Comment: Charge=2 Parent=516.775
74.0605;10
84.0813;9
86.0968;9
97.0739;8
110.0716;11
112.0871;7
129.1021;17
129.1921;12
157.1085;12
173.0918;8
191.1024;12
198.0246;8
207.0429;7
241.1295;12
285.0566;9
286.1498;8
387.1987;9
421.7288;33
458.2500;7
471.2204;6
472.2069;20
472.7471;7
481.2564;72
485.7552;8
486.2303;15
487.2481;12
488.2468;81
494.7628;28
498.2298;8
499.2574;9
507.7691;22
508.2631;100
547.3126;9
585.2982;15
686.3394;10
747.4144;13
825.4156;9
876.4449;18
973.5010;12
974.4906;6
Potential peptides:
1) REAEVTRTA [99%]
Matched intensity: 42% | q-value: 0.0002 | Organism: Homo sapiens | Precursor neutral mass: 1031.535 Da | Order taken from the database: A3-E4, T8-A9
Matched peaks:
  74.0605 immonium T
  112.0871 immonium R-NH3
  173.0918 y2-H2O
  191.1024 y2
  286.1498 b2
  421.7288 b7++
  486.2303 b4
  507.7691 precursor-H2O++
  508.2631 precursor-NH3++
  547.3126 y5
  585.2982 b5
  686.3394 b6
  747.4144 y7
  825.4156 b7-NH3
  876.4449 y8

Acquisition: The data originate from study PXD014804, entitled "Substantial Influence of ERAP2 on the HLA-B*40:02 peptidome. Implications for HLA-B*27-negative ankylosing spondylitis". Sampled organism(s): Homo sapiens. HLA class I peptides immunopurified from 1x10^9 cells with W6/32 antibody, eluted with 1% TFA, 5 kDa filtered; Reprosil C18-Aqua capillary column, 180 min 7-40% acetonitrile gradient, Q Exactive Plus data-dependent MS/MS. Sample details: strain: HMy2.C1R transfected with HLA-B*40:02; material: B lymphoblastoid cells; extract: HLA class I-bound peptides (W6/32 immunoaffinity, acid elution). Undigested sample; no protease applied. Fragmented using HCD.